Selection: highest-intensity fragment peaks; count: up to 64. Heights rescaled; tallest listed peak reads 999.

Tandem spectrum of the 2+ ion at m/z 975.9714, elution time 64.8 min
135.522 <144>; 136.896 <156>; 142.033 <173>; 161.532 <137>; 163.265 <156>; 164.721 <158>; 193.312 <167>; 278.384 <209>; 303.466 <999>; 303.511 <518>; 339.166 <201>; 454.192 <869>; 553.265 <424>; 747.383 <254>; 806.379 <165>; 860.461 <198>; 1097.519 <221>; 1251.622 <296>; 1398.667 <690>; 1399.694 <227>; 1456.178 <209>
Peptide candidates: {"[Gln->pyro-Glu]-QNLDVFDFELTAEEVAK": "highly likely"}
Mods: cyclisation to pyroglutamate on the N-terminus
Chemical formula: C88H131N19O31
Precursor mass error: +1.2 ppm
Share of listed intensity explained: 45%
From protein: LD24679p (Ar5, Q9VHX4)
Position in protein: 280-296
Order not shown by the fragments: Q1-L3, D7-E9, T11-K17
Ion assignments:
* 747.383 = y7
* 860.461 = y8
* 1251.622 = y11
* 1398.667 = y12
* 339.166 = b3
* 454.192 = b4
* 553.265 = b5

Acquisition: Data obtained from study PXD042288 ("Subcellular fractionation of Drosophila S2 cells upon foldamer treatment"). organism=Drosophila melanogaster. Sample details: material: cultured cells; medium: Schneider's Drosophila medium; time: 48 h. Protease for the digest: trypsin. The instrument in this experiment was Q Exactive HF; ions were fragmented by HCD.